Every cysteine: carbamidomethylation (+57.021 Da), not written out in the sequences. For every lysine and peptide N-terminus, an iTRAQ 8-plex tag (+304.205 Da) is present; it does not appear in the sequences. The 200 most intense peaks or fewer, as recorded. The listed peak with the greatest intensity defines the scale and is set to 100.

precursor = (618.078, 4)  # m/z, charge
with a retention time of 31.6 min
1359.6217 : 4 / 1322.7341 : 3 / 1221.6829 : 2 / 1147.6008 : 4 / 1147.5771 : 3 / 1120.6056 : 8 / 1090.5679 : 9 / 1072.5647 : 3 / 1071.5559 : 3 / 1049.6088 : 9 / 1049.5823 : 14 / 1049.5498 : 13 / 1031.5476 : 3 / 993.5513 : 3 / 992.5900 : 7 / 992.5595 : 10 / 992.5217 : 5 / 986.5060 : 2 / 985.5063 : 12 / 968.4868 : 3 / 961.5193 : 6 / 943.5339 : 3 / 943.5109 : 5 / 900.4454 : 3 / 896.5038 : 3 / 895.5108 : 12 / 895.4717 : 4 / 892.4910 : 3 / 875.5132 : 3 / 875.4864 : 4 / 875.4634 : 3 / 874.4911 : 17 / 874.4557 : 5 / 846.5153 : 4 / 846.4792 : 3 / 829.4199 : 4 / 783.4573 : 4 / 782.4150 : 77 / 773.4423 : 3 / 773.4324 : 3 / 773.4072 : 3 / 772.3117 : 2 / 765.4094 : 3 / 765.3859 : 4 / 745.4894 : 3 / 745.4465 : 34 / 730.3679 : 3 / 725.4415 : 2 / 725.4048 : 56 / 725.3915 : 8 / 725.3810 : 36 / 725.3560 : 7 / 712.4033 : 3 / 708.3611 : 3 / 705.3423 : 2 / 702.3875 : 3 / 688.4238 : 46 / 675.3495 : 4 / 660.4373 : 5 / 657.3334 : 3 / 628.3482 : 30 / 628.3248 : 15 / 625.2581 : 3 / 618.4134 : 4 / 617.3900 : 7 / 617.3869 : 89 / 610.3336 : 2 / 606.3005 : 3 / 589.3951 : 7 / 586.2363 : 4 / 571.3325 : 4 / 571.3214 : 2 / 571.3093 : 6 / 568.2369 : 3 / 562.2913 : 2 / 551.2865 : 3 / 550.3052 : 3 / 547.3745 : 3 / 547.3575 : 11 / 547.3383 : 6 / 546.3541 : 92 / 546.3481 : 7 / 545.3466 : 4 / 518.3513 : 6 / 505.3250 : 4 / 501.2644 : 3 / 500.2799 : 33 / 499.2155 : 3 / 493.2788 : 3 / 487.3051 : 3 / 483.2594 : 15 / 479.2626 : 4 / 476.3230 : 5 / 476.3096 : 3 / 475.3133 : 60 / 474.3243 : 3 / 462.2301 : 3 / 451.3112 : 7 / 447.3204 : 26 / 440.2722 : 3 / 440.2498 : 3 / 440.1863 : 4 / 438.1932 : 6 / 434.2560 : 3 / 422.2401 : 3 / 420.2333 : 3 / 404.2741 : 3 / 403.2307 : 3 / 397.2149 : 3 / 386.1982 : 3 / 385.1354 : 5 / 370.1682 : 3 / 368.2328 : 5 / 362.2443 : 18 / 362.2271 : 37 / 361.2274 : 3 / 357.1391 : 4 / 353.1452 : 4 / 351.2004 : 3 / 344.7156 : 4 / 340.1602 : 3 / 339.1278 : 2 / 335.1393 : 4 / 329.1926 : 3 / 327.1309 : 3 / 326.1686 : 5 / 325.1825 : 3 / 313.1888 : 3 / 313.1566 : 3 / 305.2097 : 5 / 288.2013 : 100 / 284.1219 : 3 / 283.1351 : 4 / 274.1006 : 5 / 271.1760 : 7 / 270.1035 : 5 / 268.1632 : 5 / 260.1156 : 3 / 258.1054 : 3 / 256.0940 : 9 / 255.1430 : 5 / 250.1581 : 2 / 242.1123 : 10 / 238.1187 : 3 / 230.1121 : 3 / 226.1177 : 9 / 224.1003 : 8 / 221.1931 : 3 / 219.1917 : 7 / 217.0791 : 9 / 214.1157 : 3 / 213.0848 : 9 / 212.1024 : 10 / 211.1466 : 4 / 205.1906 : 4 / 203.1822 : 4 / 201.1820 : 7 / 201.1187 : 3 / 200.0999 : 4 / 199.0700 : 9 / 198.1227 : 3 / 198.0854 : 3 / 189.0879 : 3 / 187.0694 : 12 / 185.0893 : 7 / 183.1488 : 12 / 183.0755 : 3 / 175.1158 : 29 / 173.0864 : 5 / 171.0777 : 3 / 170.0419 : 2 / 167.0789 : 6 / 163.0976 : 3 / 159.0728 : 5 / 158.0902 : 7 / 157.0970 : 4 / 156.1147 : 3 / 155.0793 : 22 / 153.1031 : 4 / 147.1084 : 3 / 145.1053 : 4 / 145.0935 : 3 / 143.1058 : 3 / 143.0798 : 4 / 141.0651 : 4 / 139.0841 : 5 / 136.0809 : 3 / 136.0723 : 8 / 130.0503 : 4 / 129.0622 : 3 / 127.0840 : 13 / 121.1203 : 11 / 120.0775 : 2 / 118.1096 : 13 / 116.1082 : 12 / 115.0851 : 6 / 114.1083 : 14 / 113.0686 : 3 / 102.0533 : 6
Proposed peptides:
#1 GIAAAGESEGTTAGPLGPGAPDLR, probability 99%
Intensity explained: 56%
Bonds covered: 21 of 23
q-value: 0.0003
From protein: Xin actin binding repeat containing 1 (XIRP1, A0ABI7WV60)
Organism: Felis catus
Precursor neutral mass: 2468.283 Da
Residues the ladder does not order: none
Ion assignments:
mz,ion
288.2013,y2
546.3541,b3
782.4150,y8
475.3133,b2
688.4238,b5
362.2271,b1
745.4465,b6
500.2799,y4
628.3482,y6
175.1158,y1
447.3204,a2
155.0793,internal GP
874.4911,b7
483.2594,y4-17
114.1083,reporter
1049.5823,y11
118.1096,reporter
895.5108,y9
116.1082,reporter
187.0694,internal GE
121.1203,reporter
547.3575,b3 isotope
212.1024,internal GPG
992.5595,y10
213.0848,internal PD
226.1177,internal AGP
1090.5679,b9
217.0791,internal ES
199.0700,internal ES-18
256.0940,internal GES-18
725.3915,y7
1120.6056,y12
185.0893,internal PD-28
271.1760,y2-17
158.0902,y1-17
115.0851,internal AA-28
518.3513,a3
571.3093,y5
102.0533,imm(E)
961.5193,b8
438.1932,internal PGAPD
943.5109,b8-18
305.2097,whole tag
268.1632,internal GPL
326.1686,internal PDL
274.1006,internal GES
143.0798,internal AA
765.3859,y8-17
1147.6008,b10
1072.5647,b9-18
493.2788,internal PLGPGA
422.2401,internal PLGPG
284.1219,internal APD
386.1982,y3-17
708.3611,y7-17
214.1157,internal AAA
1031.5476,y11-18
189.0879,internal ES-28
230.1121,internal TAG
258.1054,internal AGE
403.2307,y3
610.3336,y6-18

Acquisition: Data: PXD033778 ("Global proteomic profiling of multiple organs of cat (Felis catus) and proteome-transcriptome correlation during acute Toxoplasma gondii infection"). Species: Felis catus. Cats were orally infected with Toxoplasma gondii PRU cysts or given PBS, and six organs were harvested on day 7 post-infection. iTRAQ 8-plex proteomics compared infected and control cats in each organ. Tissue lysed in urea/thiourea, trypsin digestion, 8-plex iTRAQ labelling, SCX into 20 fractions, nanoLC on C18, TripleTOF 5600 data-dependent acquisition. Conditions of this sample: time: 7 days post-infection. Enzyme: trypsin. Spectra were acquired on TripleTOF 5600.